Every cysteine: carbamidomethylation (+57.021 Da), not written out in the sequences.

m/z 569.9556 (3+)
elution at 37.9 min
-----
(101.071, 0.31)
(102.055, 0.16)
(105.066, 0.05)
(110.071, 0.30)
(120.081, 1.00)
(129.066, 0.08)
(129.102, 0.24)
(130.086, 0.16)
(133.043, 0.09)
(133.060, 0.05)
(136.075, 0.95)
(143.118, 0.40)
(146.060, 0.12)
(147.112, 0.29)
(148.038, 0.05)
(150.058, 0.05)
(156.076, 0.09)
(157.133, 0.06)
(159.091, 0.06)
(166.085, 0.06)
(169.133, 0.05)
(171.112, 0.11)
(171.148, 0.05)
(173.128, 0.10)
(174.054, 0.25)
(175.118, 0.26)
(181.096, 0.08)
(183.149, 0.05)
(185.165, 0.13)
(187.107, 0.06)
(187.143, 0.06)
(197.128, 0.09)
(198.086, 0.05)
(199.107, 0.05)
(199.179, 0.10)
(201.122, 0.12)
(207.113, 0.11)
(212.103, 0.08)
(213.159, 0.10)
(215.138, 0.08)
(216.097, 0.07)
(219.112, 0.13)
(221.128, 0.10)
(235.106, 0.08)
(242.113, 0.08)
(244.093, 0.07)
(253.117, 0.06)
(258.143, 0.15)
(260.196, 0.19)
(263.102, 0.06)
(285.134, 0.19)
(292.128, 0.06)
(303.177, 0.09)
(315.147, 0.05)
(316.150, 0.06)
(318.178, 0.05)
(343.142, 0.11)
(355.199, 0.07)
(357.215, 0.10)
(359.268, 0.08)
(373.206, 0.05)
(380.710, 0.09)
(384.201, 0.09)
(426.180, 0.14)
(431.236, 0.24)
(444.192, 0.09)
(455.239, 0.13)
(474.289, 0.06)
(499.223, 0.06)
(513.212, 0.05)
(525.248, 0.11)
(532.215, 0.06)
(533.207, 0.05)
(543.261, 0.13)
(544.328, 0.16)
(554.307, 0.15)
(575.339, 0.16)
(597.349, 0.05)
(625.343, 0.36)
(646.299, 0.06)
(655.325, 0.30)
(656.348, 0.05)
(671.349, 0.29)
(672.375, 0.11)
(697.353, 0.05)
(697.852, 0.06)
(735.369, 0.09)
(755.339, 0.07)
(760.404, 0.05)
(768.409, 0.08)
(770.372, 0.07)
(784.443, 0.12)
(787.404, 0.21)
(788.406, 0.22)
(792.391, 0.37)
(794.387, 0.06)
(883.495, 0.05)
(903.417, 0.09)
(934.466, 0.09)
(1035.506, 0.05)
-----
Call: GIFHVAYQGCTDVLK
Confidence in the match: confident, 99%
Other possibilities: nothing close
Modified residues: only the fixed ones
Molecular formula: C77H118N20O22S
Precursor mass error: -0.0 ppm
Matched intensity: 46%
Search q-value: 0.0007
Protein: Serine/threonine-protein phosphatase 2A 65 kDa regulatory subunit A alpha isoform (PP2AA1, Q38845)
Protein positions: 147-161
Taxon: Arabidopsis thaliana
Peptide ends: one end was not made by the enzyme
Order taken from the database: G1-I2
Labelled peaks: 147.112 = y1, 260.196 = y2, 359.268 = y3, 474.289 = y4, 575.339 = y5, 735.369 = y6, 792.391 = y7, 171.112 = b2, 318.178 = b3, 455.239 = b4, 554.307 = b5, 625.343 = b6, 788.406 = b7, 129.102 = y1-H2O, 130.086 = y1-NH3, 903.417 = y8-NH3, 143.118 = a2, 597.349 = a6, 316.150 = int. TDV, 384.201 = int. FHV, 101.071 = imm. Q, 110.071 = imm. H, 120.081 = imm. F, 133.043 = imm. C(cam), 136.075 = imm. Y

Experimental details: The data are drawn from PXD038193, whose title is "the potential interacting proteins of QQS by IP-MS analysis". Sample from Arabidopsis thaliana. Sample conditions: material: anthers; time: flower stage 12-15; genotype: QQS overexpression (35S:QQS-Flag); extract: anti-FLAG immunoprecipitation. Digestion enzyme: trypsin. Data were collected with HCD fragmentation on LTQ.